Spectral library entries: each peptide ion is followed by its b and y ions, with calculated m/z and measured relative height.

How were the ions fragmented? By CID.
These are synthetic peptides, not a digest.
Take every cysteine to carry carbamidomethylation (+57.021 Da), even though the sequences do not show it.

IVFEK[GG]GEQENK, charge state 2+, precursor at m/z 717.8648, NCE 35
213.160	2	b2+
261.156	6	y2+
360.228	4	b3+
390.198	4	y3+
394.719	1	b6++
459.240	3	b7++
473.733	8	y7++
489.271	4	b4+
518.257	8	y4+
538.254	5	y8++
611.789	100	y9++
644.812	5	b10++
647.299	8	y5+
661.323	20	y10++
704.321	36	y6+
731.409	11	b5+
788.430	4	b6+
917.473	11	b7+
946.459	13	y7+
1045.531	8	b8+
1075.501	7	y8+
1174.574	7	b9+
1222.570	17	y9+
1288.617	5	b10+

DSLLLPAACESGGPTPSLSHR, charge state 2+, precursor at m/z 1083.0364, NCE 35
316.150	3	b3+
399.210	4	y3+
429.234	11	b4+
512.294	3	y4+
542.318	6	b5+
599.326	2	y5+
692.817	2	y13++
696.379	30	y6+
728.336	4	y14++
763.854	2	y15++
781.445	2	b8+
797.426	2	y7+
812.381	59	y16++
868.923	18	y17++
894.479	13	y8+
925.465	13	y18++
941.476	1	b9+
951.501	13	y9+
982.007	6	y19++
1008.522	16	y10+
1025.523	47	y20++
1095.554	19	y11+
1157.551	2	b11+
1214.572	2	b12+
1224.597	9	y12+
1271.594	3	b13+
1368.646	1	b14+
1384.627	20	y13+
1455.665	12	y14+
1469.694	4	b15+
1526.702	5	y15+
1623.754	100	y16+
1736.839	7	y17+
1990.954	2	b20+

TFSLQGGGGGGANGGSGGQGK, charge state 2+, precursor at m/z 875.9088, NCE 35
249.123	1	b2+
332.193	2	y3+
336.155	5	b3+
389.214	7	y4+
446.236	12	y5+
449.239	3	b4+
473.720	2	y12++
502.231	1	y13++
530.742	1	y14++
533.268	10	y6+
559.253	13	y15++
577.298	11	b5+
587.763	3	y16++
590.289	10	y7+
634.320	7	b6+
647.311	35	y8+
651.793	19	y17++
691.341	5	b7+
708.335	28	y18++
748.362	9	b8+
751.851	80	y19++
761.354	33	y9+
805.384	7	b9+
825.385	4	y20++
832.391	23	y10+
862.405	6	b10+
889.412	16	y11+
919.427	4	b11+
946.434	22	y12+
990.464	10	b12+
1003.455	23	y13+
1060.477	26	y14+
1104.507	14	b13+
1117.498	28	y15+
1161.528	4	b14+
1174.520	100	y16+
1218.550	3	b15+
1302.578	20	y17+
1305.582	3	b16+
1362.603	3	b17+
1415.662	2	y18+
1419.625	3	b18+
1502.694	3	y19+
1547.683	9	b19+
1604.705	4	b20+

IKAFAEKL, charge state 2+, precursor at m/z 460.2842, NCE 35
242.186	23	b2+
260.197	9	y2+
313.223	6	b3+
389.239	4	y3+
394.737	15	b7++
403.742	37	y7++
531.329	3	b5+
607.345	19	y5+
660.372	14	b6+
678.382	100	y6+
788.466	9	b7+
806.477	8	y7+

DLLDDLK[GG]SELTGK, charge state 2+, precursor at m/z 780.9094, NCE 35
229.118	5	b2+
305.182	16	y3+
342.202	8	b3+
418.266	26	y4+
438.743	6	y7++
457.229	18	b4+
495.285	9	y8++
507.759	2	b8++
547.309	17	y5+
552.798	8	y9++
572.256	22	b5+
610.312	24	y10++
628.822	4	b10++
634.341	96	y6+
666.854	100	y11++
679.346	4	b11++
685.340	28	b6+
707.857	7	b12++
723.396	18	y12++
876.479	63	y7+
927.478	40	b7+
989.563	29	y8+
1014.510	6	b8+
1104.589	36	y9+
1143.553	7	b9+
1219.616	58	y10+
1256.637	32	b10+
1332.701	7	y11+
1357.685	18	b11+
1414.706	9	b12+

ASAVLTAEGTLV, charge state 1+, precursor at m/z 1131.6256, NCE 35
543.314	3	b6+
589.319	3	y6+
614.351	8	b7+
690.367	3	y7+
743.393	11	b8+
800.415	11	b9+
901.463	38	b10+
902.519	3	y9+
1014.547	100	b11+

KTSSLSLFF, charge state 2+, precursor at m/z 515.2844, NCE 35
166.086	31	y1+
230.150	2	b2+
259.153	2	b5++
302.669	2	b6++
313.155	55	y2+
317.182	1	b3+
359.211	2	b7++
404.214	3	b4+
426.239	6	y3+
432.745	27	b8++
604.330	10	b6+
626.355	2	y5+
713.387	1	y6+
717.414	60	b7+
800.419	2	y7+
864.483	100	b8+
901.467	3	y8+

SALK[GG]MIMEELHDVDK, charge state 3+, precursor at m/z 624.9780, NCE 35
262.140	10	y2+
272.160	26	b3+
307.151	4	y5++
361.208	8	y3+
363.693	8	y6++
428.214	4	y7++
445.235	8	b7++
476.235	12	y4+
492.735	4	y8++
514.298	12	b4+
558.255	26	y9++
574.278	6	b9++
613.294	43	y5+
614.798	20	y10++
645.339	4	b5+
680.318	86	y11++
699.349	8	b11++
726.378	10	y6+
756.863	8	b12++
758.423	10	b6+
801.387	76	y12++
806.397	76	b13++
855.421	8	y7+
857.929	100	y13++
863.911	24	b14++
889.463	6	b7+
984.463	8	y8+
1115.504	6	y9+
1147.549	2	b9+
1260.633	2	b10+

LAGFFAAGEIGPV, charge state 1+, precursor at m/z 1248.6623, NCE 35
536.287	1	b5+
571.309	3	y6+
607.324	2	b6+
642.346	5	y7+
678.361	8	b7+
713.383	4	y8+
735.382	7	b8+
860.451	4	y9+
864.425	59	b9+
977.509	100	b10+
1007.520	2	y10+
1034.531	57	b11+
1064.541	7	y11+
1131.583	7	b12+
1135.578	1	y12+

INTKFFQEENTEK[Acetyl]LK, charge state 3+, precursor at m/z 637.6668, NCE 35
228.134	8	b2+
229.142	1	b4++
260.197	3	y2+
329.182	3	b3+
330.700	2	y5++
387.721	4	y6++
430.302	8	y3+
440.240	9	b7++
452.243	3	y7++
457.277	2	b4+
504.761	9	b8++
516.764	5	y8++
559.345	16	y4+
569.282	14	b9++
580.793	7	y9++
604.345	3	b5+
626.304	100	b10++
654.328	5	y10++
660.393	19	y5+
676.828	5	b11++
727.862	7	y11++
741.349	3	b12++
751.414	4	b6+
774.436	34	y6+
791.909	7	y12++
826.402	6	b13++
842.433	57	y13++
879.472	6	b7+
882.944	18	b14++
899.455	28	y14++
903.478	11	y7+
1008.515	5	b8+
1032.521	10	y8+
1137.557	3	b9+

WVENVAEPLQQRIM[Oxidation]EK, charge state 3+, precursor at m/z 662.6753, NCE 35
268.641	2	y4++
286.155	5	b2+
415.198	2	b3+
529.241	2	b4+
579.819	12	y9++
628.309	8	b5+
644.340	17	y10++
679.858	70	y11++
699.346	2	b6+
729.393	10	y12++
786.414	22	y13++
828.389	1	b7+
850.935	100	y14++
900.470	12	y15++

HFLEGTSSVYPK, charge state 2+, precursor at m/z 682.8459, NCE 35
244.166	16	y2+
285.135	46	b2+
398.219	6	b3+
407.229	12	y3+
506.297	2	y4+
527.261	14	b4+
584.283	3	b5+
593.329	3	y5+
614.316	3	y11++
772.362	2	b7+
781.409	4	y7+
838.430	29	y8+
859.394	2	b8+
958.463	13	b9+
967.473	39	y9+
1080.557	100	y10+
1121.526	40	b10+
1227.626	28	y11+

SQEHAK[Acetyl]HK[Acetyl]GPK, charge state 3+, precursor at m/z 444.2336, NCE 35
147.113	1	y1+
216.098	20	b2+
241.603	1	b4++
244.166	3	y2+
301.187	5	y3+
304.679	3	y5++
345.140	5	b3+
362.175	2	b6++
389.732	3	y6++
425.251	41	y7++
430.704	15	b7++
471.293	6	y4+
482.199	4	b4+
493.780	29	y8++
515.757	8	b8++
544.268	14	b9++
553.237	2	b5+
558.301	100	y9++
592.794	3	b10++
608.352	7	y5+
622.331	6	y10++
723.342	1	b6+
778.457	2	y6+
849.494	2	y7+